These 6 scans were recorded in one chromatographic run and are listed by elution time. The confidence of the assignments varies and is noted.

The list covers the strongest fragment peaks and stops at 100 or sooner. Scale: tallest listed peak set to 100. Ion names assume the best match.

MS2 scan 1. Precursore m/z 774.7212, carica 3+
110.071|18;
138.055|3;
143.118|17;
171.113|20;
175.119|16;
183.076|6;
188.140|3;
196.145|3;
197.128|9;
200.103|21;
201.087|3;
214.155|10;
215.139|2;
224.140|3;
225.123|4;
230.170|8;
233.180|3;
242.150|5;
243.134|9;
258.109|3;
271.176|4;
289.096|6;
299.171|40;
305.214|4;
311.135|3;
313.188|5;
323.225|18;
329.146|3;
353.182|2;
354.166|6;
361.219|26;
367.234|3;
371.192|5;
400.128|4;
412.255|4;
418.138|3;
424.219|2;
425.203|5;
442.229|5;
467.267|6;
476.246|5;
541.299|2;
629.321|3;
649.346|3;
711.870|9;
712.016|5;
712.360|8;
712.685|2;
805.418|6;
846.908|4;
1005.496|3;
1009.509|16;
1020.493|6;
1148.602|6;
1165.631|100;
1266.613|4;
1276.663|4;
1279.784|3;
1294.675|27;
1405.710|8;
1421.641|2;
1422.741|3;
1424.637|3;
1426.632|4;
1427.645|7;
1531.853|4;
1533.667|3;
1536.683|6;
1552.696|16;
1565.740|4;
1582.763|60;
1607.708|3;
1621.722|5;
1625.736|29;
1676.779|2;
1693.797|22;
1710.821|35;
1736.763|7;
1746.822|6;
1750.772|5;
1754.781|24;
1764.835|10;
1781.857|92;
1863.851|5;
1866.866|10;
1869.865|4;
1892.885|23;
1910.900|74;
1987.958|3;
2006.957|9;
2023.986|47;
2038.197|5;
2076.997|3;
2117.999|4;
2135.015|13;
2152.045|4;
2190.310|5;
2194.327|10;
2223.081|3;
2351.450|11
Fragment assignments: 175.119 -> y1 +R | 361.219 -> y3 +SV | 476.246 -> y4 +D | 1165.631 -> y7 +PC(cam)K(tmtpro) | 1294.675 -> y8 +E | 1422.741 -> y9 +Q | 711.870 -> y9(2+) | 1582.763 -> y10 +C(cam) | 1710.821 -> y11 +Q | 1781.857 -> y12 +A | 1910.900 -> y13 +E | 2023.986 -> y14 +L | 2152.045 -> y15 +Q | 2223.081 -> y16 +A | 171.113 -> b2 +VA | 299.171 -> b3 +Q | 412.255 -> b4 +L | 541.299 -> b5 +E | 1148.602 -> y7-NH3 | 1276.663 -> y8-H2O | 1405.710 -> y9-NH3 | 1565.740 -> y10-NH3 | 1693.797 -> y11-NH3 | 846.908 -> y11-H2O(2+) | 1764.835 -> y12-NH3 | 1892.885 -> y13-H2O | 2006.957 -> y14-NH3 | 2135.015 -> y15-NH3 | 143.118 -> a2 | 271.176 -> a3 | 183.076 -> int. EA-H2O | 200.103 -> int. AQ | 201.087 -> int. EA | 214.155 -> int. QL-CO | 215.139 -> int. LE-CO | 225.123 -> int. LE-H2O | 242.150 -> int. QL | 243.134 -> int. LE | 258.109 -> int. QE | 289.096 -> int. QC(cam) | 311.135 -> int. EAQ-H2O | 313.188 -> int. AQL | 329.146 -> int. EAQ | 353.182 -> int. QLE-H2O | 371.192 -> int. QLE | 400.128 -> int. C(cam)QE-H2O | 418.138 -> int. C(cam)QE | 442.229 -> int. AQLE | 805.418 -> int. PC(cam)K(tmtpro)D | 305.214 -> tag ion
Candidate peptides:
  VAQLEAQC(cam)QEPC(cam)K(tmtpro)DSVR (99%)
Calculated monoisotopic mass: 2321.1429 Da; Bonds covered: 13 of 16; Species: Rattus norvegicus; Order taken from the database: P11-K13, S15-V16

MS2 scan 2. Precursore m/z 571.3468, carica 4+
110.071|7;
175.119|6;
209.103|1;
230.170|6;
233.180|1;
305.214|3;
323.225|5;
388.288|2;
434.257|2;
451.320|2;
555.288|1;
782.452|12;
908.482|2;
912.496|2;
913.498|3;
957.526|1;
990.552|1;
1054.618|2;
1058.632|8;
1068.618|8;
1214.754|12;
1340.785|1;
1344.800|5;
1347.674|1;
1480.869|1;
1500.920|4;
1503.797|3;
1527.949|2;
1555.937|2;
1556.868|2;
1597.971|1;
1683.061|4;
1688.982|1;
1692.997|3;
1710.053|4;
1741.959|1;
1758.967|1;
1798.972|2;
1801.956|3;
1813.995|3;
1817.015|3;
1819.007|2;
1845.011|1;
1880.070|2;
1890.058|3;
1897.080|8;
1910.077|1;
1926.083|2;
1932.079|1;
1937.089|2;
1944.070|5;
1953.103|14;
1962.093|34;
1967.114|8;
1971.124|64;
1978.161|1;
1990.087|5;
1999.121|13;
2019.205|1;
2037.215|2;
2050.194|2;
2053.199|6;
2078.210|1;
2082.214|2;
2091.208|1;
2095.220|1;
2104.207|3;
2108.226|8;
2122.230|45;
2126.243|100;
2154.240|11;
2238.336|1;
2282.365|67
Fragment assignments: 175.119 -> y1 +R | 782.452 -> y8 | 1214.754 -> y9 +K(tmtpro) | 434.257 -> b1 +(tmtpro)-E | 1068.618 -> b4 +K(tmtpro)SD | 1500.920 -> b5 +K(tmtpro) | 1597.971 -> b6 +P | 2037.215 -> b11 | 555.288 -> y6-NH3 | 2019.205 -> b11-H2O | 2091.208 -> b12-NH3 | 2282.365 -> precursor | 305.214 -> tag ion
Candidate peptides:
  (tmtpro)-EK(tmtpro)SDK(tmtpro)PLPAGTAR (80%)
  other (20%)

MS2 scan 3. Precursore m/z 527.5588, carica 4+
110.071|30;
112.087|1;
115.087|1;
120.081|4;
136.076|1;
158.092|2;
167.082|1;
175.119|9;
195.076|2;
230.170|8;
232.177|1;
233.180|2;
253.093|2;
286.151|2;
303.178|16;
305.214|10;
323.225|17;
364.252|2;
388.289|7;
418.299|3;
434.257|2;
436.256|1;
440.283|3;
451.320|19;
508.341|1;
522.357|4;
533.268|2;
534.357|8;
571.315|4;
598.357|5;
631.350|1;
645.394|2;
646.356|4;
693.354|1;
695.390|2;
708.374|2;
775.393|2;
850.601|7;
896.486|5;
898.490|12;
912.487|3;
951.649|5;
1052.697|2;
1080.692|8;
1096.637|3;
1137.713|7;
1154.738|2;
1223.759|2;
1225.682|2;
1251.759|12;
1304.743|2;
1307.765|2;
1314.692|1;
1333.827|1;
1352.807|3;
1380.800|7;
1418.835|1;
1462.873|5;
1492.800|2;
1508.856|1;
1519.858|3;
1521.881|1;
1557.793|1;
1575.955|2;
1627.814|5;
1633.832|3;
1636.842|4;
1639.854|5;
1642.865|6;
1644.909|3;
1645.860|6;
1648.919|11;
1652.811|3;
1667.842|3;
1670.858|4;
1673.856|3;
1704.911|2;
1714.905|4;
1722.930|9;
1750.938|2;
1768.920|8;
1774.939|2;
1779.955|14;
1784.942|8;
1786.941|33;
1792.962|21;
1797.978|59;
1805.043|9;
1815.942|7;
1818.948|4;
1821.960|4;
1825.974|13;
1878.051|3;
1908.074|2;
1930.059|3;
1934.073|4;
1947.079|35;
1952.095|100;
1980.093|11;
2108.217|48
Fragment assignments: 451.320 -> y1 +K(tmtpro) | 598.357 -> y2 +M(ox) | 418.299 -> b1 +(tmtpro)-L | 850.601 -> b2 +K(tmtpro) | 951.649 -> b3 +T | 1080.692 -> b4 +E | 1137.713 -> b5 +G | 1251.759 -> b6 +N | 1380.800 -> b7 +E | 1508.856 -> b8 +Q | 534.357 -> y2-CH4SO | 1052.697 -> a4 | 1223.759 -> a6 | 1352.807 -> a7 | 305.214 -> tag ion
Candidate peptides:
  (tmtpro)-LK(tmtpro)TEGNEQM(ox)K(tmtpro) as its M+1 isotope (90%)
Calculated monoisotopic mass: 2105.1972 Da; Bonds covered: 9 of 9; Species: Rattus norvegicus; Order taken from the database: none

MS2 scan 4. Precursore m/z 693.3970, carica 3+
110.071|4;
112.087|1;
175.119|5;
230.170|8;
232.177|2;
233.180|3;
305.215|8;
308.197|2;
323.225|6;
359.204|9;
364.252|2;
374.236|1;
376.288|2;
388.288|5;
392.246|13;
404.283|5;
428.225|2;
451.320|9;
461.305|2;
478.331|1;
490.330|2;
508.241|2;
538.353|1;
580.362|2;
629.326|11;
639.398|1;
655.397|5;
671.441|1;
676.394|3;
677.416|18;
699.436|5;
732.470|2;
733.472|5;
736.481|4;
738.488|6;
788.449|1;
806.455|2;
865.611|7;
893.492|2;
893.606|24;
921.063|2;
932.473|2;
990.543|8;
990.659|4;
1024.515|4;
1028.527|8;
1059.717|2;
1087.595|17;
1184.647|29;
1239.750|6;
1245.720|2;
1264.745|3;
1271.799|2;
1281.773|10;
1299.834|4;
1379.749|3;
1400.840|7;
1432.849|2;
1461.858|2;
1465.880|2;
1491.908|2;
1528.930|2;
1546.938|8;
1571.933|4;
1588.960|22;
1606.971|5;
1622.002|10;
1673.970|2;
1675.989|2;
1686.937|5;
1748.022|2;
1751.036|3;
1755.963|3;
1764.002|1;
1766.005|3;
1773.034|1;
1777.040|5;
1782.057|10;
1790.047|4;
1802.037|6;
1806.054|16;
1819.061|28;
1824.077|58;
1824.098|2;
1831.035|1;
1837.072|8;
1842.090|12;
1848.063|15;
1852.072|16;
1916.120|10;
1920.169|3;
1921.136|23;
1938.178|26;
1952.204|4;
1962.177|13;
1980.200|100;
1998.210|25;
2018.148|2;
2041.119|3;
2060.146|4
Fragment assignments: 175.119 -> y1 +R | 359.204 -> y3 +PS | 1379.749 -> y9 | 1686.937 -> y12 +PPI | 392.246 -> b1 +(tmtpro)-S | 699.436 -> b4 +PPI | 1299.834 -> b7 +PAK(tmtpro) | 428.225 -> y4-H3PO4 | 1281.773 -> y9-H3PO4 | 1491.908 -> y11-H3PO4 | 1588.960 -> y12-H3PO4 | 1622.002 -> b10-H3PO4 | 364.252 -> a1 | 461.305 -> a2 | 671.441 -> a4 | 112.087 -> R-NH3 immonium | 305.215 -> tag ion
Candidate peptides:
  (tmtpro)-SPPIPAK(tmtpro)PRS(ph)PSR (85%)
  other (15%)
Calculated monoisotopic mass: 2077.1695 Da; Bonds covered: 5 of 12; Species: Rattus norvegicus; Order taken from the database: P2-I4, P5-K7, P8-S10, P11-S12

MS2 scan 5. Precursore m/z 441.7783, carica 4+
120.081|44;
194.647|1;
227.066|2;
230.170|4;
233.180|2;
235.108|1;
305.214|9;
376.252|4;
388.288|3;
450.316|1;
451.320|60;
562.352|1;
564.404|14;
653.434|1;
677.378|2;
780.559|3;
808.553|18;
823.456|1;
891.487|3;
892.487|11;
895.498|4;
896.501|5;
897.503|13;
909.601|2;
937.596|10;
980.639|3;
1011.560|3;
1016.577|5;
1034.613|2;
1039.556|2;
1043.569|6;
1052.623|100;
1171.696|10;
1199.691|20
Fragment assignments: 451.320 -> y1 +K(tmtpro) | 564.404 -> y2 +L | 376.252 -> b1 +(tmtpro)-A | 808.553 -> b2 +K(tmtpro) | 937.596 -> b3 +E | 1052.623 -> b4 +D | 1199.691 -> b5 +F | 1034.613 -> b4-H2O | 780.559 -> a2 | 909.601 -> a3 | 1171.696 -> a5 | 562.352 -> int. K(tmtpro)E | 677.378 -> int. K(tmtpro)ED | 120.081 -> F immonium | 305.214 -> tag ion
Candidate peptides:
  (tmtpro)-AK(tmtpro)EDFLK(tmtpro) as its M+1 isotope (99%)
Calculated monoisotopic mass: 1762.0811 Da; Bonds covered: 6 of 6; Species: Rattus norvegicus; Order taken from the database: none

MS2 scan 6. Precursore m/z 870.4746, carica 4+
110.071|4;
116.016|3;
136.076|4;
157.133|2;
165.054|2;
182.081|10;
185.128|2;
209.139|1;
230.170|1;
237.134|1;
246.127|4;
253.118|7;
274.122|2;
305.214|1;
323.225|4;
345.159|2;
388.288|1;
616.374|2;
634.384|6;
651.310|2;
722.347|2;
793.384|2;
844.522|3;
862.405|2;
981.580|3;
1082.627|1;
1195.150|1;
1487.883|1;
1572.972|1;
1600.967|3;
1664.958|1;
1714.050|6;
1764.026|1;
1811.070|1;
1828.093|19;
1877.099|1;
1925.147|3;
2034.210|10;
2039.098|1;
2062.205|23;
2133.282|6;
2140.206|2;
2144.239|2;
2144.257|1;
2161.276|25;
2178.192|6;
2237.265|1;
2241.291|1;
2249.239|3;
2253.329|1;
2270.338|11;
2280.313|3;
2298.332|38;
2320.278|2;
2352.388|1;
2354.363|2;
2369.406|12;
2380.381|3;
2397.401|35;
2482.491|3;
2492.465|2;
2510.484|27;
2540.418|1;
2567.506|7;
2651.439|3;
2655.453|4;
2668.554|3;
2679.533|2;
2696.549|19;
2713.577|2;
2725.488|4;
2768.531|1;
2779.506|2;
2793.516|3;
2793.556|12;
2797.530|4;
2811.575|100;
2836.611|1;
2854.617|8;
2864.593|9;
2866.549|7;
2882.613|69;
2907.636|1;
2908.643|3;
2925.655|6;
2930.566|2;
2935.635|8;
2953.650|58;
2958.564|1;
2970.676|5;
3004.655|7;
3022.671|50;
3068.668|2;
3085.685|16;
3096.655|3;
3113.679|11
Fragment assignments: 182.081 -> y1 +Y | 253.118 -> y2 +A | 1487.883 -> b8 | 1600.967 -> b9 +I | 1714.050 -> b10 +L | 1828.093 -> b11 +N | 1925.147 -> b12 +P | 2062.205 -> b13 +H | 2161.276 -> b14 +V | 2298.332 -> b15 +H | 2397.401 -> b16 +V | 2510.484 -> b17 +I | 2567.506 -> b18 +G | 2696.549 -> b19 +E | 2811.575 -> b20 +D | 2882.613 -> b21 +A | 2953.650 -> b22 +A | 3113.679 -> b23 +C(cam) | 1811.070 -> b11-NH3 | 2144.239 -> b14-NH3 | 2280.313 -> b15-H2O | 2380.381 -> b16-NH3 | 2492.465 -> b17-H2O | 2679.533 -> b19-NH3 | 2793.556 -> b20-H2O | 2864.593 -> b21-H2O | 2935.635 -> b22-H2O | 3096.655 -> b23-NH3 | 1572.972 -> a9 | 2034.210 -> a13 | 2133.282 -> a14 | 2270.338 -> a15 | 2369.406 -> a16 | 2482.491 -> a17 | 2668.554 -> a19 | 2854.617 -> a21 | 2925.655 -> a22 | 3085.685 -> a23 | 157.133 -> int. IA-CO | 185.128 -> int. IA | 209.139 -> int. HV-CO | 237.134 -> int. HV | 246.127 -> int. C(cam)I-CO | 274.122 -> int. C(cam)I | 345.159 -> int. AC(cam)I | 110.071 -> H immonium | 136.076 -> Y immonium | 305.214 -> tag ion
Candidate peptides:
  (tmtpro)-NSK(tmtpro)PIHTTILNPHVHVIGEDAAC(cam)IAY (99%)
Calculated monoisotopic mass: 3477.8688 Da; Bonds covered: 18 of 25; Order taken from the database: N1-T8

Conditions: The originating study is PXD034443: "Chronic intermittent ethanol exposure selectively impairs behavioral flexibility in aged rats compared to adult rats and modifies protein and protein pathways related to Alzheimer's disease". Sample species: Rattus norvegicus. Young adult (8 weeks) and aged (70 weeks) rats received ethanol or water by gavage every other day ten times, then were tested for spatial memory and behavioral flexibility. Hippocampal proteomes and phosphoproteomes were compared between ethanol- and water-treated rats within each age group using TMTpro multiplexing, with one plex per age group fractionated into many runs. The sample: material: hippocampus; time: young adult (8 weeks old at start); tmt mix: ethanol gavage and water gavage rats; fraction: 9. Proteins were cut into peptides with trypsin. Spectrometer: Q Exactive HF.